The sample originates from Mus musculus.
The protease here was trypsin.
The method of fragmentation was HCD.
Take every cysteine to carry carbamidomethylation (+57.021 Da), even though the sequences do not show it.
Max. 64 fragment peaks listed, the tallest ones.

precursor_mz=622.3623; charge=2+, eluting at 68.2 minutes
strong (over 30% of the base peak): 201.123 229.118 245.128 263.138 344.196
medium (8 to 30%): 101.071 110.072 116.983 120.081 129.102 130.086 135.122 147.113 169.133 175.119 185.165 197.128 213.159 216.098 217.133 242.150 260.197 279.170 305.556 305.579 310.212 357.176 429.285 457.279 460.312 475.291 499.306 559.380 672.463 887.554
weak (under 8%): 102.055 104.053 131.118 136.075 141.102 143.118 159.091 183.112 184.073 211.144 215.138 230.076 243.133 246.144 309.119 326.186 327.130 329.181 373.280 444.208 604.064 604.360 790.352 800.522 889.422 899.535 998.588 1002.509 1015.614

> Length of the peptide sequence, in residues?
11 residues in total.

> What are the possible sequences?
DLQSQIVSLLK
Confidence: strong

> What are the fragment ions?
mz,ion
101.071,imm. Q
129.102,y1-H2O
130.086,y1-NH3
147.113,y1
201.123,a2
229.118,b2
260.197,y2
329.181,a3
357.176,b3
373.280,y3
444.208,b4
460.312,y4
499.306,y9-H2O²⁺
559.380,y5
672.463,y6
800.522,y7
887.554,y8
998.588,y9-NH3
1015.614,y9